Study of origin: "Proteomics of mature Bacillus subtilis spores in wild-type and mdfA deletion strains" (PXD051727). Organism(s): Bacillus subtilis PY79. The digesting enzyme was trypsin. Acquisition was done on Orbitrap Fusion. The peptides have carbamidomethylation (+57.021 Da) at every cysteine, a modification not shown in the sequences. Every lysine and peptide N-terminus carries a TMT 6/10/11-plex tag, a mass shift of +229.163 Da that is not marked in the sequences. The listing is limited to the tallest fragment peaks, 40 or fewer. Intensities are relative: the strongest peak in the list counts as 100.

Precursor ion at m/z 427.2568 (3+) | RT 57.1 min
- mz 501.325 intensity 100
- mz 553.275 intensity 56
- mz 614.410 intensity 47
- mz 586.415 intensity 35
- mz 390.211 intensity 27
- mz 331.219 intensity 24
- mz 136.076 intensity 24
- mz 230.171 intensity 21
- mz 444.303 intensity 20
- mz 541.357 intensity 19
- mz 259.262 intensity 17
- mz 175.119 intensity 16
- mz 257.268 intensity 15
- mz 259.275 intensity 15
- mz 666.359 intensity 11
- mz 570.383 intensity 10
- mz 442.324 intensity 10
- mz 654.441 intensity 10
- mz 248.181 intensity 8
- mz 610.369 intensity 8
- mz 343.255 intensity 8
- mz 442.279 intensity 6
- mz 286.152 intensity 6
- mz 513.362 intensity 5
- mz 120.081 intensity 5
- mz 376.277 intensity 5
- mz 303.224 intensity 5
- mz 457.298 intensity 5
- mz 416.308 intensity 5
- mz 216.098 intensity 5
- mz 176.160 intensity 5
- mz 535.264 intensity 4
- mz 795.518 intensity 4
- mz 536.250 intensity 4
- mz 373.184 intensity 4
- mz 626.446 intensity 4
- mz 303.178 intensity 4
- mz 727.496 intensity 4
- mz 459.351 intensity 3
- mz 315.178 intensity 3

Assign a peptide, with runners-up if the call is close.
TLGLIYSQR [confident, 99%]

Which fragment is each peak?
  136.076 immonium Y
  175.119 y1
  216.098 int SQ
  230.171 tag ion
  286.152 y2-NH3
  303.178 y2
  303.224 a1
  331.219 b1
  373.184 y3-NH3
  390.211 y3
  416.308 a2
  444.303 b2
  501.325 b3
  535.264 y4-H2O
  536.250 y4-NH3
  553.275 y4
  586.415 a4
  614.410 b4
  666.359 y5
  727.496 b5

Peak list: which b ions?
b1, b2, b3, b4 and b5.

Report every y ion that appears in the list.
y1, y2, y3, y4 and y5.